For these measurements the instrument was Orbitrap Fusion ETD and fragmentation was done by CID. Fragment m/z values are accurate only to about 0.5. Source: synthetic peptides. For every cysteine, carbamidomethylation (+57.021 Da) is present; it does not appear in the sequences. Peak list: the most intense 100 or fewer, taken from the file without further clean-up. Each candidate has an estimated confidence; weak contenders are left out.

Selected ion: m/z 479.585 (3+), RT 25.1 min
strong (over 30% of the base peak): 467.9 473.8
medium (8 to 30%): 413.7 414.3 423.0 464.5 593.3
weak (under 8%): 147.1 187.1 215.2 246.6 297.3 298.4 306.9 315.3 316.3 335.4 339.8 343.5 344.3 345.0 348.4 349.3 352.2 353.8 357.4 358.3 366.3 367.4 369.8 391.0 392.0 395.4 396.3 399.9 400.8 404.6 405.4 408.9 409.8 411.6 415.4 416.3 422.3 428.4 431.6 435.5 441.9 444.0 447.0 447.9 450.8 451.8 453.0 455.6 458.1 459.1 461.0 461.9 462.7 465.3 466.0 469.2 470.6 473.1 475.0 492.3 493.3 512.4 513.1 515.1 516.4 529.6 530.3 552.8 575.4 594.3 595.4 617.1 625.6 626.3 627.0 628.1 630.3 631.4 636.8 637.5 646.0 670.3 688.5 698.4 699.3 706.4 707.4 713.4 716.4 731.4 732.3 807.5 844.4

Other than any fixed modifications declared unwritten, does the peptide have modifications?
None.

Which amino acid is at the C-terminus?
Residue: lysine (K).

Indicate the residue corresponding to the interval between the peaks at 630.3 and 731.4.
Between the peaks lies a gap of 101.1, matching threonine (T), for which the residue mass is 101.0.

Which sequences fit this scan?
#1 GEKGSGNTLTPFTK, confident

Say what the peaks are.
357.4 -> b8-H2O++ | 366.3 -> b8++ | 404.6 -> y7++ | 413.7 -> b9-H2O++ | 423.0 -> b9++ | 464.5 -> b10-H2O++ | 492.3 -> y4 | 493.3 -> y4 M+1 | 593.3 -> y5 | 594.3 -> y5 M+1 | 630.3 -> b7 | 631.4 -> b7 M+1 | 706.4 -> y6 | 707.4 -> y6 M+1 | 731.4 -> b8 | 732.3 -> b8 M+1

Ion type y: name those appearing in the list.
y4, y5, y6 and y7.

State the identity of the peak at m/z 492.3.
The ion at m/z 492.3 is y4, corresponding to the last 4 residues (PFTK), charge 1+.

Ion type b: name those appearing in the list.
b7, b8 and b9.